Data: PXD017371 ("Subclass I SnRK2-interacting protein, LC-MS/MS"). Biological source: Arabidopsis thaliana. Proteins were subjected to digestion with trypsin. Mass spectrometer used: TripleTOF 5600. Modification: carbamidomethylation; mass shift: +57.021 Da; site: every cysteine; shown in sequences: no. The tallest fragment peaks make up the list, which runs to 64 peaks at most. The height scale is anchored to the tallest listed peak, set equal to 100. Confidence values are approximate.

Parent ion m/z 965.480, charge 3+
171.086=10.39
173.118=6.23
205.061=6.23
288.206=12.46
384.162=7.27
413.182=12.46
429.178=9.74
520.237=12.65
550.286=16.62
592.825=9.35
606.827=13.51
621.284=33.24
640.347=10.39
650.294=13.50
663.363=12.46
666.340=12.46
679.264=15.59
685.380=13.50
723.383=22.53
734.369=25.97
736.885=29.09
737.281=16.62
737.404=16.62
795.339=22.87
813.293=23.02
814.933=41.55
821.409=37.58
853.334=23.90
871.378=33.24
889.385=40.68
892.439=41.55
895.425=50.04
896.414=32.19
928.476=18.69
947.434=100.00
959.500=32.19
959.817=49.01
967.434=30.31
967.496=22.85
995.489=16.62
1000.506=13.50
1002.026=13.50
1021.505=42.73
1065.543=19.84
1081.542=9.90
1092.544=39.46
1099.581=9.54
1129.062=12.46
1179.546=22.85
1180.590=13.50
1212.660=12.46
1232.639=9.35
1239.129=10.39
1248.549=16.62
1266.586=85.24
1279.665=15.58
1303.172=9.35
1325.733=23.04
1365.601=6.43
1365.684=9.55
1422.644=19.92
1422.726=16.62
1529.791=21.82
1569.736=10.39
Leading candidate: HPTHLVTPSEILM(ox)GVSSAEASITTEDR (confidence 99%)
Modifications: oxidation on M13 | Formula: C122H200N34O45S | Matched intensity: 40% | Bond coverage: 13 of 26 | Measured neutral mass: 2893.418 Da
Matched peaks:
520.237,y(4)+
621.284,y(5)+
734.369,y(6)+
821.409,y(7)+
892.439,y(8)+
1179.546,y(11)+
1266.586,y(12)+
1422.644,y(14)+
1569.736,y(15)+
685.380,b(6)+
550.286,b(10)++
1212.660,b(11)+
606.827,b(11)++
1325.733,b(12)+
663.363,b(12)++
736.885,b(13)++
1529.791,b(14)+
814.933,b(15)++
1248.549,y(12)-H2O+
1081.542,b(10)-H2O+
928.476,b(18)-H2O++
959.817,prec-NH3+++